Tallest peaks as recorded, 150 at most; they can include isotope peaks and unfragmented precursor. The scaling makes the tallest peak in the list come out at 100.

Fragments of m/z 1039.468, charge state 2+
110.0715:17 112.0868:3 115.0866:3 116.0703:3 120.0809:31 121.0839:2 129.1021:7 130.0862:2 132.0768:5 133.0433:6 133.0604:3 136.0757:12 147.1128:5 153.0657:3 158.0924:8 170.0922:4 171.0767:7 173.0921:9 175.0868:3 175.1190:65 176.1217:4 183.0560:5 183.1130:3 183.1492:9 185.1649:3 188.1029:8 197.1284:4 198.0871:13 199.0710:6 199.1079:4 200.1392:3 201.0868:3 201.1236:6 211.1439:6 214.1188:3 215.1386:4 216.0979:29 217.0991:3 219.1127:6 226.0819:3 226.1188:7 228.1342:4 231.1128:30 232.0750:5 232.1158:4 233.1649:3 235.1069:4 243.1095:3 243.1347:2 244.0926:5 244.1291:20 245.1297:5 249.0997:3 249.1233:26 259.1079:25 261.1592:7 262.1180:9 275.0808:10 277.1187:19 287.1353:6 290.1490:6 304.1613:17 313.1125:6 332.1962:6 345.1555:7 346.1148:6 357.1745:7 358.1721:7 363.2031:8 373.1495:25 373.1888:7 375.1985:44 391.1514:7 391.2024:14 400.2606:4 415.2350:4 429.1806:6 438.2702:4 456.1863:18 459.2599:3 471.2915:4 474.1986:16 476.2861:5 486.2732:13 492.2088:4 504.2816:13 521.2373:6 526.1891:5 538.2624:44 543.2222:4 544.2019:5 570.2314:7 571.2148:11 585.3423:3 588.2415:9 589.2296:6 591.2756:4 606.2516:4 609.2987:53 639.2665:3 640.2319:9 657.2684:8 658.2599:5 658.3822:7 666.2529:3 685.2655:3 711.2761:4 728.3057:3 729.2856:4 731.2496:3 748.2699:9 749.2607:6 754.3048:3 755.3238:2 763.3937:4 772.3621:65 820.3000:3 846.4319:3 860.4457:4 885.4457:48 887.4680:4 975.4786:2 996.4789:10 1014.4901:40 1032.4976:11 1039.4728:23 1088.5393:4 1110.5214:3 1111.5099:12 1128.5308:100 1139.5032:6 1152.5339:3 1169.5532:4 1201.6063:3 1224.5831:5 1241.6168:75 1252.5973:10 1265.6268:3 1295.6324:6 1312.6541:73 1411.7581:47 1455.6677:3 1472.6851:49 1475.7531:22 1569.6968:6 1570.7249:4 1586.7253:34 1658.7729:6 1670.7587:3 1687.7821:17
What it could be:
- EFNTNC[+57.0215]ALNELYAYAER: 0.99
Chemical formula: C90H132N24O31S
Calculated monoisotopic mass: 2076.9211 Da
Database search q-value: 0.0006
Ion assignments:
1128.5308 y9
1241.6168 y10
1312.6541 y11
772.3621 y6
175.1190 y1
609.2987 y5
1472.6851 y12
885.4457 y7
538.2624 y4
375.1985 y3
1014.4901 y8
1586.7253 y13
120.0809 imm F
216.0979 int NT
249.1233 a2
373.1495 b3-H2O
259.1079 b2-H2O
1039.4728 prec²⁺
277.1187 b2
304.1613 y2
1687.7821 y14
474.1986 b4-H2O
198.0871 int NT-H2O
136.0757 imm Y
1111.5099 y9-NH3
996.4789 y8-H2O
275.0808 int NC[+57.0215]
588.2415 b5-H2O
748.2699 b6-H2O
173.0921 int AE-CO
262.1180 int FN
188.1029 int NT-CO
158.0924 y1-NH3
357.1745 int LNE
358.1721 y3-NH3
287.1353 y2-NH3
589.2296 b5-NH3
133.0433 imm C(cam)
1295.6324 y11-NH3
1569.6968 y13-NH3
521.2373 y4-NH3
749.2607 b6-NH3
232.0750 int C[+57.0215]A
244.0926 int NE
1224.5831 y10-NH3
235.1069 int YA
228.1342 int LN
606.2516 b5
492.2088 b4
176.1217 y1 13C
215.1386 int EL-CO
201.0868 int AE
820.3000 b7-NH3
200.1392 int LN-CO
1455.6677 y12-NH3
112.0868 imm R-NH3
226.0819 int NE-H2O
1110.5214 y9-H2O
217.0991 int NT 13C
1670.7587 y14-NH3
121.0839 imm F 13C
243.1347 int EL

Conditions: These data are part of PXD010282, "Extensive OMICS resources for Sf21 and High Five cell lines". Species in the dataset: Spodoptera frugiperda and Trichoplusia ni. Experimental condition: strain: Sf21; material: cells; extract: tryptic peptides, high pH reversed-phase prefractionated; method: MaxQuant Andromeda peak list, HCD FTMS. The protein sample was treated with trypsin for digestion. Peaks come from MaxQuant's processed lists, in which most multiply charged fragments are given as 1+.